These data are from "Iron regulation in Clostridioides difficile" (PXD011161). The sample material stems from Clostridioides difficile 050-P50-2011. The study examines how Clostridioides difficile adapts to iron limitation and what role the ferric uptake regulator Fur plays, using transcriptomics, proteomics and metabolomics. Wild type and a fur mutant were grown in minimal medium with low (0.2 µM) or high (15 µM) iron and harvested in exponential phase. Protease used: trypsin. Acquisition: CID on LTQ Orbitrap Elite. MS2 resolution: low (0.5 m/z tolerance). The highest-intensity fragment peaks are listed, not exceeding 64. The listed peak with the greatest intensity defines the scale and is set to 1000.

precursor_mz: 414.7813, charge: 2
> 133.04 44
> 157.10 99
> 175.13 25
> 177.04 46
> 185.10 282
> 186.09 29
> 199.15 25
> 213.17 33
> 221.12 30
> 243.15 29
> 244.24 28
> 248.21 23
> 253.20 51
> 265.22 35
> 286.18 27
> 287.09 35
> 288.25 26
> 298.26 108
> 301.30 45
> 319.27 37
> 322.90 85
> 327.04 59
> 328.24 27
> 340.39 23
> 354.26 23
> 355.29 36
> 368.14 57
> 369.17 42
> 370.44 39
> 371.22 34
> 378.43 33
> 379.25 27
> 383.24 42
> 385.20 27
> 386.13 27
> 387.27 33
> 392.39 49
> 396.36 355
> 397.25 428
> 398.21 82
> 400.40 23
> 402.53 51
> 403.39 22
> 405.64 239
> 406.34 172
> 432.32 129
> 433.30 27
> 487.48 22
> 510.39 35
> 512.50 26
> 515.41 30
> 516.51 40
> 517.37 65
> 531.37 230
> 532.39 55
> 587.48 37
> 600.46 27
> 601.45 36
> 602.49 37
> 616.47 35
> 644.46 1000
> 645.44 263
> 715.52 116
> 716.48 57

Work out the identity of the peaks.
[(157.10, "a2"), (185.10, "b2"), (248.21, "y2"), (298.26, "b3"), (319.27, "y3"), (322.90, "y6^2+"), (397.25, "b4"), (398.21, "b4 M+1"), (405.64, "prec-18^2+"), (432.32, "y4"), (433.30, "y4 M+1"), (510.39, "b5"), (531.37, "y5"), (532.39, "y5 M+1"), (644.46, "y6"), (645.44, "y6 M+1"), (715.52, "y7"), (716.48, "y7 M+1")]

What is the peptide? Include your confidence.
LALVLATK
Confidence: confident, 99%
Next best: none

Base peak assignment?
m/z 644.46 represents y6, namely the last 6 residues (LVLATK), charge 1+.